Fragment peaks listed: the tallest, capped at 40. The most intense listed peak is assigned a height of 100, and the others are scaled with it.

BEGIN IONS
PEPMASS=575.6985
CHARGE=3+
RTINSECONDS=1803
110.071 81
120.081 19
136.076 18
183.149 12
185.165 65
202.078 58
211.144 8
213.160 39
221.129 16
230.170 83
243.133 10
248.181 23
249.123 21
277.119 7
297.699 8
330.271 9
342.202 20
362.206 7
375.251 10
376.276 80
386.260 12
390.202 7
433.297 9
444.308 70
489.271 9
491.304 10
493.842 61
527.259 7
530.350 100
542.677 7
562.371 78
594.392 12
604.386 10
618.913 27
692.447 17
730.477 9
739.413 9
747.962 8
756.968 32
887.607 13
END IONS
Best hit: VIEFLHVK[+229.1629]PGK[+229.1629], probability 99%
Monoisotopic mass: 1724.0755 Da; Precursor error: -1.0 ppm; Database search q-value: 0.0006; Observed mass: 1724.074 Da; Order taken from the database: none
Identified fragments: {"110.071": "imm H", "120.081": "imm F", "185.165": "a2", "213.160": "b2", "230.170": "cleaved tag", "243.133": "int(IE)", "249.123": "int(EF-28)", "277.119": "int(EF)", "342.202": "b3", "376.276": "y1", "390.202": "int(IEF)", "433.297": "y2", "444.308": "y4^2", "489.271": "b4", "493.842": "y5^2", "527.259": "int(EFLH)", "530.350": "y3", "542.677": "y10^3", "562.371": "y6^2", "594.392": "int(HVK[+229.1629])", "618.913": "y7^2", "692.447": "y8^2", "739.413": "b6", "747.962": "y9-18^2", "756.968": "y9^2", "887.607": "y4"}

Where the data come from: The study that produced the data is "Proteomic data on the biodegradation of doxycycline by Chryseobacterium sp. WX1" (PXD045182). Sample: Chryseobacterium sp. P567. Conditions of this sample: strain: WX1; material: cells; time: 24 h; medium: doxycycline degradation medium. The protein sample was treated with trypsin for digestion. The instrument was Orbitrap Exploris 480, and the fragmentation method was HCD.